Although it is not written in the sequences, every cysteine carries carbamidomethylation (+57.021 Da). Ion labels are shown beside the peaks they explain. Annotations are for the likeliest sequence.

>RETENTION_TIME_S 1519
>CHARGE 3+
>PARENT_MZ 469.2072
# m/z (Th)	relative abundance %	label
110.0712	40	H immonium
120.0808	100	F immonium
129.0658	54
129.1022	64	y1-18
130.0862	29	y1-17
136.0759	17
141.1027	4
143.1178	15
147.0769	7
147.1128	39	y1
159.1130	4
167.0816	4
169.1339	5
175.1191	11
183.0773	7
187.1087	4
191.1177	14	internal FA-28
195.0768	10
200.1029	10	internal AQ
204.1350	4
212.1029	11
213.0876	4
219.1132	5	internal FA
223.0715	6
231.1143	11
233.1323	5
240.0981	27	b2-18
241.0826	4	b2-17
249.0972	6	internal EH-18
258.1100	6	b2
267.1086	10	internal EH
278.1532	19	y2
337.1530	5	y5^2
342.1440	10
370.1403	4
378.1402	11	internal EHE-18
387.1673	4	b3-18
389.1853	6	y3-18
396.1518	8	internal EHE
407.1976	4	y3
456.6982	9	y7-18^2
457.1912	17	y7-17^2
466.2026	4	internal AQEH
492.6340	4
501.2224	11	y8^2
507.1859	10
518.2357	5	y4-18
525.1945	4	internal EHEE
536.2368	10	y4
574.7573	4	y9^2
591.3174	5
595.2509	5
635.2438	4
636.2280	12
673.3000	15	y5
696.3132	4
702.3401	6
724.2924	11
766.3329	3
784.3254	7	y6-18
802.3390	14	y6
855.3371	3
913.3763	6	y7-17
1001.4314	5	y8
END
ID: EQFAQEHEEMK
Estimated probability: 0.99
Lower-ranked matches: none close
Mods: none
Molecular formula: C59H88N16O22S
Matched intensity: 67%
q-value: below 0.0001
Protein match: Malic enzyme (ME1, G1T013)
Position in protein: 352-362
Residues the ladder does not order: E1-Q2, A4-Q5

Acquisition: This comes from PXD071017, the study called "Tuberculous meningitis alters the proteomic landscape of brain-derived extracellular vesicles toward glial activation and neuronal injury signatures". The sample under study is from Oryctolagus cuniculus. The sample: material: brain-derived extracellular vesicles. The proteins had been digested by trypsin. Instrument of acquisition: Orbitrap Exploris 240.